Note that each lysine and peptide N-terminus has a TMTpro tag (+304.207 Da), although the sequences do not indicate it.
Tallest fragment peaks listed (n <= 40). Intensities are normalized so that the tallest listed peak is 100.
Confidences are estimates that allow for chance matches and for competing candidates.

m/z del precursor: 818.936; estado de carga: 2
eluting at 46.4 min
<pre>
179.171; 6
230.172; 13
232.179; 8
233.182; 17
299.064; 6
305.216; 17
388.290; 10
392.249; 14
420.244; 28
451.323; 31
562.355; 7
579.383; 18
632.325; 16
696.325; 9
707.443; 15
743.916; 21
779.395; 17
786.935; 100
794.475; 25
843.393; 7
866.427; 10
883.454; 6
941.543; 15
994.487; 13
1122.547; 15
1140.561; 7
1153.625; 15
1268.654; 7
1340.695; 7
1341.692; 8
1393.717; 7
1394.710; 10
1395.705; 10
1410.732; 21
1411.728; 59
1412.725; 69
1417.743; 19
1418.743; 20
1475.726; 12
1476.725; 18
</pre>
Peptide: DM(ox)EFSQQK
Match probability: 0.99
Not ruled out: none
Chemical formula: C58[13C]14H115N13[15N]4O23S
Monoisotopic mass: 1635.8424 Da
Share of listed intensity explained: 51%
Bonds covered: 6 of 7
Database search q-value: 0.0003
From protein: SURP and G-patch domain-containing protein 2 (Sugp2, Q8CH09)
Protein's organism: Mus musculus
Observed mass: 1635.857 Da
Peak identities:
305.216 tag ion
392.249 a1
420.244 b1
451.323 y1
562.355 y2-17
579.383 y2
632.325 b3-64
696.325 b3
707.443 y3
779.395 b4-64
786.935 precursor-64^2
794.475 y4
843.393 b4
866.427 b5-64
941.543 y5
994.487 b6-64
1122.547 b7-64
1153.625 y7-64

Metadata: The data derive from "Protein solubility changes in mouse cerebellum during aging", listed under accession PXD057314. Origin (species): Mus musculus. Experimental condition: run type: fraction series; material: cerebellum; fraction: 64. The protease used was trypsin. Acquisition: HCD on Orbitrap Exploris 480.